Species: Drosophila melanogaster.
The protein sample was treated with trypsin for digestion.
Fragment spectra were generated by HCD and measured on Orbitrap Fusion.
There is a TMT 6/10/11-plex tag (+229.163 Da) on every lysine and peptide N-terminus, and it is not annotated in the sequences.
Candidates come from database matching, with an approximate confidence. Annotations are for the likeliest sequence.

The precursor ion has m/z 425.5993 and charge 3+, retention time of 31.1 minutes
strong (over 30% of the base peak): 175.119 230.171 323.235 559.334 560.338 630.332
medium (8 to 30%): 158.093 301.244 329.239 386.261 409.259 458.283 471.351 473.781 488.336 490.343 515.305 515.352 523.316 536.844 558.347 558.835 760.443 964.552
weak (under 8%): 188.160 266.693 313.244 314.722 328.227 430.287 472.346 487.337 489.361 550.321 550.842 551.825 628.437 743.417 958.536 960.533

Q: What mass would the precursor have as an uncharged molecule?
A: In daltons, 1273.776, from (m/z − 1.00728) × 3.

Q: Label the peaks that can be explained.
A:
ion	m/z
y1	175.12
y2^2	266.69
y3^2	323.24
y5^2	409.26
b2	458.28
b3	515.31
b4	630.33
b5	743.42
b6^2	550.84
y1-NH3	158.09
y2-NH3	515.35
y3-NH3	628.44
y3-NH3^2	314.72
a2	430.29
LK internal	471.35
cleaved tag	230.17

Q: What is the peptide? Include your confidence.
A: DIGDLKR (prob. 0.99)

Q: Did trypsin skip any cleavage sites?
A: Missed cleavages: 1; C-terminal to K6.

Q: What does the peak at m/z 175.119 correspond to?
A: The peak at m/z 175.119 is y1: the last residue (R), charge 1+.

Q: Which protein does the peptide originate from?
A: HEAT repeat-containing protein 5A (Heatr5, A0A0B4KGF6), residues 1465 to 1471.